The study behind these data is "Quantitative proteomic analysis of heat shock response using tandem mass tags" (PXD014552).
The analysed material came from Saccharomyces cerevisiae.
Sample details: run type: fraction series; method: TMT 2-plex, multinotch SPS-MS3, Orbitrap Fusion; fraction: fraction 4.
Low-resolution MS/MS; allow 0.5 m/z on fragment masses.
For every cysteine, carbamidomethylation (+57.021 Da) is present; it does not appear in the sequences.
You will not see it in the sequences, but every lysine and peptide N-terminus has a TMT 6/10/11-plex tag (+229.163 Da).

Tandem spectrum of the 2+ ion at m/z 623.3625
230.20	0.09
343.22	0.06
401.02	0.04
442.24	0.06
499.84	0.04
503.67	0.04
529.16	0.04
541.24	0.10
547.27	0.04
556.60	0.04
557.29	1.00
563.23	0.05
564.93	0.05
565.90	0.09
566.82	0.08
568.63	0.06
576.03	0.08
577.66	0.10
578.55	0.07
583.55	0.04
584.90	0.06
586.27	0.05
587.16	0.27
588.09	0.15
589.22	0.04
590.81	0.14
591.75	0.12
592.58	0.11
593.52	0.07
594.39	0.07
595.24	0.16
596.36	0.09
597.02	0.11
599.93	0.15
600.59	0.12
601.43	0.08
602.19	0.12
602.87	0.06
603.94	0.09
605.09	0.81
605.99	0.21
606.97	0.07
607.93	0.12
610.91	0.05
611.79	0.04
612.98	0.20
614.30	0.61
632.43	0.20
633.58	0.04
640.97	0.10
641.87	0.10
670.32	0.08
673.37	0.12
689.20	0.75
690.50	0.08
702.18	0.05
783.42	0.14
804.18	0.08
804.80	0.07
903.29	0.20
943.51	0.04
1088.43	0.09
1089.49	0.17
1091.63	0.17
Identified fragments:
y4	576.03
y5	689.20
y6	804.18
y7	903.29
b1	343.22
b2	442.24
b3	557.29
b4	670.32
b5	783.42
b6	943.51
a3	529.16
parent-H2O^2+	614.30
Candidates, best first:
- LVDILCQR (very high, 99%)
Mods: only the fixed ones | Intensity explained: 36% | Bond coverage: 6 of 7 | Protein match: Intermembrane lipid transfer protein VPS13 (VPS13, Q07878) | Location: 924-931 | Residues whose order the peaks leave open: Q7-R8